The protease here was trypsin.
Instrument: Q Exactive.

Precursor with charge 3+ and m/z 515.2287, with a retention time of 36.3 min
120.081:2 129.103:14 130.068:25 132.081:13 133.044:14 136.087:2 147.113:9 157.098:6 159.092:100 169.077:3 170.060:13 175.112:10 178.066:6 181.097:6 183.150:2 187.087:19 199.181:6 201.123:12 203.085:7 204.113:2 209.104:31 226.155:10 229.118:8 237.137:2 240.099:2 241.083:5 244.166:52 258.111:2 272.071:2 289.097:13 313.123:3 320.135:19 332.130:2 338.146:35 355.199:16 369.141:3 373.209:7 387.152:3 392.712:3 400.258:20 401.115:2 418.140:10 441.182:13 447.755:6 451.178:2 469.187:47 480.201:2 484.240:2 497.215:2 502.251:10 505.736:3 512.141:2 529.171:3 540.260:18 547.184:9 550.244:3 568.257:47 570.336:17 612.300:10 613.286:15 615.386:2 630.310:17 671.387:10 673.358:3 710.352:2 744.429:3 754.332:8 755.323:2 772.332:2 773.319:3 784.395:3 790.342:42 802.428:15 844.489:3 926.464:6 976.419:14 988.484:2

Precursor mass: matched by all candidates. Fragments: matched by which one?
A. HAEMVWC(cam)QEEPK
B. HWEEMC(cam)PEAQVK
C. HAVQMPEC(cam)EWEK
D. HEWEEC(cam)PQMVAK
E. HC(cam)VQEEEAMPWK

Choice A, HAEMVWC(cam)QEEPK. Count the b and y ions that match: 12 for A, 1 for B, 2 for C, 2 for D and 1 for E.

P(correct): 99%
Interpreted peaks:
129.103  y(1)-H2O
133.044  immonium C(cam)
147.113  y(1)
159.092  immonium W
209.104  b(2)
226.155  y(2)-H2O
240.099  int. QE-H2O
244.166  y(2)
258.111  int. QE
289.097  int. C(cam)Q
320.135  b(3)-H2O
332.130  int. AEM
338.146  b(3)
355.199  y(3)-H2O
369.141  int. QEE-H2O
373.209  y(3)
387.152  int. QEE
418.140  int. C(cam)QE
451.178  b(4)-H2O
469.187  b(4)
480.201  y(7)-NH3++
484.240  y(4)-H2O
502.251  y(4)
540.260  a(5)
547.184  int. C(cam)QEE
550.244  b(5)-H2O
568.257  b(5)
612.300  y(5)-H2O
613.286  y(5)-NH3
630.310  y(5)
754.332  b(6)
772.332  y(6)-H2O
773.319  y(6)-NH3
790.342  y(6)
976.419  y(7)